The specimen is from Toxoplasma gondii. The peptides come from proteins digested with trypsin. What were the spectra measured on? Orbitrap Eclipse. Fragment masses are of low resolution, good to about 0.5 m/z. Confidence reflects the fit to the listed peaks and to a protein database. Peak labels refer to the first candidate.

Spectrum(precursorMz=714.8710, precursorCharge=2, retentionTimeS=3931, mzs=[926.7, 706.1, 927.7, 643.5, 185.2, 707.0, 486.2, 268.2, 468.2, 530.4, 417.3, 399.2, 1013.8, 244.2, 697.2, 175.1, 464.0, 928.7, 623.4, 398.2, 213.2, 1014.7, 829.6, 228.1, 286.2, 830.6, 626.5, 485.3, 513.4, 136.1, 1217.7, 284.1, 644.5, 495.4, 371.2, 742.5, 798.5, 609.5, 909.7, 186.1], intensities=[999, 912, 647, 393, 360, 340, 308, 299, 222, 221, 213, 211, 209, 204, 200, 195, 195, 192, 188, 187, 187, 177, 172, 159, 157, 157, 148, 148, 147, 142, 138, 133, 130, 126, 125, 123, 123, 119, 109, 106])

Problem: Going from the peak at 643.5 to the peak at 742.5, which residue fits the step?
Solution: It works out to 99.0, which fits valine (V) (residue mass 99.1).

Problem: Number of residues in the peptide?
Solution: Number of residues: 13.

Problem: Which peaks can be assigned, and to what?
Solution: {"175.1": "y1", "417.3": "y3", "530.4": "y4", "643.5": "y5", "742.5": "y6", "829.6": "y7", "926.7": "y8", "464.0": "y8++", "1013.8": "y9", "286.2": "y2-H2O", "513.4": "y4-NH3", "626.5": "y5-NH3", "909.7": "y8-NH3", "284.1": "b3-NH3", "398.2": "b4-H2O", "399.2": "b4-NH3", "485.3": "b5-H2O", "486.2": "b5-NH3", "706.1": "parent-H2O++", "644.5": "y5 M+1", "927.7": "y8 M+1"}

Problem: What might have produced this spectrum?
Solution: QGDDSPSVLLLER - 0.99

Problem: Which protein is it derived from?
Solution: Uncharacterized protein (TGME49_214880, S8GDJ8), residues 88 to 100.

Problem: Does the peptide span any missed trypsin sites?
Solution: None were missed.

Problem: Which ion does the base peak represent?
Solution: The identity of the m/z 926.7 peak is y8: the last 8 residues (PSVLLLER), charge 1+.